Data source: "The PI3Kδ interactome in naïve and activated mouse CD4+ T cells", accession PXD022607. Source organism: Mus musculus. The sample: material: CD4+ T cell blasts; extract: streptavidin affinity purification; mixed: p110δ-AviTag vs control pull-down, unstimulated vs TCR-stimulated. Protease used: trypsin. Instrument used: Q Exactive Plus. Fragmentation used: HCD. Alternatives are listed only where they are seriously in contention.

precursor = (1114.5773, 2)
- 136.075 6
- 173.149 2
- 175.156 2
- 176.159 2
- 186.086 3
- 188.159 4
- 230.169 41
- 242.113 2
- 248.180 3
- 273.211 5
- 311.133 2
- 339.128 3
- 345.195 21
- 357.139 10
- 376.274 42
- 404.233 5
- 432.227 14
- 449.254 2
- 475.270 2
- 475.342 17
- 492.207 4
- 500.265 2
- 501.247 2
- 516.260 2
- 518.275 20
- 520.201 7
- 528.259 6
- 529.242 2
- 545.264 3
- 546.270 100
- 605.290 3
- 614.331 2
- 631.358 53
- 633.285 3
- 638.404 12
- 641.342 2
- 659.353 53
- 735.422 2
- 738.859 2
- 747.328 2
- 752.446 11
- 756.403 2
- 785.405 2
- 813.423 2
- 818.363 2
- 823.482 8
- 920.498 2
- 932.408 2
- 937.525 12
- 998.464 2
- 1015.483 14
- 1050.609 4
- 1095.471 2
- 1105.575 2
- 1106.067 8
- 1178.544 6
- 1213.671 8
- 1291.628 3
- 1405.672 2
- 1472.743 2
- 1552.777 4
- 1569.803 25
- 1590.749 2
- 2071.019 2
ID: (tmt)-DSNIPGSDYINANYVK(tmt), 99%
PTMs: a TMT 6/10/11-plex tag on the N-terminus and a TMT 6/10/11-plex tag on K16; Formula: C93[13C]8H156N22[15N]2O32; Calculated monoisotopic mass: 2227.1527 Da; Bonds covered: 14 of 15; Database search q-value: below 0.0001; From protein: Tyrosine-protein phosphatase non-receptor type 6 (Ptpn6, P29351); Species: Mus musculus
What each peak is: 136.075 = imm Y, 186.086 = int NA, 230.169 = tag ion, 242.113 = int PGS, 345.195 = b1, 357.139 = int PGSD, 376.274 = y1, 404.233 = a2, 432.227 = b2, 475.342 = y2, 518.275 = a3, 520.201 = int PGSDY, 528.259 = b3-H2O, 529.242 = b3-NH3, 546.270 = b3, 631.358 = a4, 633.285 = int PGSDYI, 638.404 = y3, 641.342 = b4-H2O, 659.353 = b4, 735.422 = y4-NH3, 752.446 = y4, 756.403 = b5, 785.405 = y12 2+, 813.423 = b6, 823.482 = y5, 920.498 = y6-NH3, 937.525 = y6, 998.464 = b8-NH3, 1015.483 = b8, 1050.609 = y7, 1105.575 = precursor-H2O 2+, 1106.067 = precursor-NH3 2+, 1178.544 = b9, 1213.671 = y8, 1291.628 = b10, 1405.672 = b11, 1472.743 = y11, 1552.777 = y12-NH3, 1569.803 = y12, 1590.749 = b13